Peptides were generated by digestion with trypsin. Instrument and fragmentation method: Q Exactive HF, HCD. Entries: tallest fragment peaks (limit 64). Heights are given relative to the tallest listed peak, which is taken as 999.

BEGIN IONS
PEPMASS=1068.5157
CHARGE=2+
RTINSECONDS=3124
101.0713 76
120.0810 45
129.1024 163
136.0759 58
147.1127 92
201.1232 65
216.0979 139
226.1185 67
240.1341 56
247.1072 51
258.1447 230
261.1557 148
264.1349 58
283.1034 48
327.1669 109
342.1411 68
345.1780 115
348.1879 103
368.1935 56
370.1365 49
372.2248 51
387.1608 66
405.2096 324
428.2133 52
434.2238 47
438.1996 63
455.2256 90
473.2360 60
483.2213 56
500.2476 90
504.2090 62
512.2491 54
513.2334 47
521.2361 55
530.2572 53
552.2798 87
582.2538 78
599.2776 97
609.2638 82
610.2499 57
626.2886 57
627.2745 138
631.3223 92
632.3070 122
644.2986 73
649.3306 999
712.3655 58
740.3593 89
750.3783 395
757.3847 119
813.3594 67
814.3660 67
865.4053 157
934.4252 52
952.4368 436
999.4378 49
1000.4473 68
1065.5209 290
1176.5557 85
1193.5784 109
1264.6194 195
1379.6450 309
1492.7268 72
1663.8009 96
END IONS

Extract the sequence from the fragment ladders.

Given a precursor m/z of 1068.5157 and a charge of 2+, the neutral mass equals 2135.017 Da.

y series, reading in from the C-terminus, initial value water plus a proton (19.018):
y1 147.1127: +128.0949 = K
y2 261.1557: +114.0430 = N
y3 348.1879: +87.0322 = S
y4 405.2096: +57.0217 = G
y5 552.2798: +147.0702 = F
y6 649.3306: +97.0508 = P
y7 750.3783: +101.0477 = T
y8 865.4053: +115.0270 = D
y9 952.4368: +87.0315 = S
y10 1065.5209: +113.0841 = L/I
y11 1193.5784: +128.0575 = Q
y12 1264.6194: +71.0410 = A
y13 1379.6450: +115.0256 = D
y14 1492.7268: +113.0818 = L/I
y16 1663.8009: +171.0741 = a gap that may be G + N (this step gives no order)
From the final y ion to the whole peptide (MH+): 472.22 = a gap (residues unknown)

The b series is read from the N-terminus and starts from a proton (1.007):
b ion 258.1447: +257.1374 = a gap that may be E + K, or R + T (this step gives no order)
b ion 345.1780: +87.0333 = S
b ion 473.2360: +128.0580 = Q
b ion 530.2572: +57.0212 = G
b ion 644.2986: +114.0414 = N
b ion 757.3847: +113.0861 = L/I

These steps get as far as <gap 257.1374>SQGNLDAQLSDTPFGSNK, leaving the gaps open. L stands for leucine or isoleucine, which have the same mass.

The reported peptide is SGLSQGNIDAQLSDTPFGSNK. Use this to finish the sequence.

SGL weighs 257.138, for the gap of 257.1374.
The peptide's calculated mass is 2135.013 Da.

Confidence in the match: 0.99
Peak assignments: 147.1127 = y1, 261.1557 = y2, 348.1879 = y3, 405.2096 = y4, 552.2798 = y5, 649.3306 = y6, 750.3783 = y7, 865.4053 = y8, 952.4368 = y9, 1065.5209 = y10, 1193.5784 = y11, 1264.6194 = y12, 1379.6450 = y13, 1492.7268 = y14, 1663.8009 = y16, 258.1447 = b3, 345.1780 = b4, 473.2360 = b5, 530.2572 = b6, 644.2986 = b7, 757.3847 = b8, 129.1024 = y1-H2O, 631.3223 = y6-H2O, 632.3070 = y6-NH3, 934.4252 = y9-H2O, 1176.5557 = y11-NH3, 240.1341 = b3-H2O, 327.1669 = b4-H2O, 455.2256 = b5-H2O, 512.2491 = b6-H2O, 513.2334 = b6-NH3, 626.2886 = b7-H2O, 627.2745 = b7-NH3, 740.3593 = b8-NH3, 201.1232 = int(LS), 216.0979 = int(SQ), 387.1608 = int(SQGN), 428.2133 = int(IDAQ), 101.0713 = imm Q, 120.0810 = imm F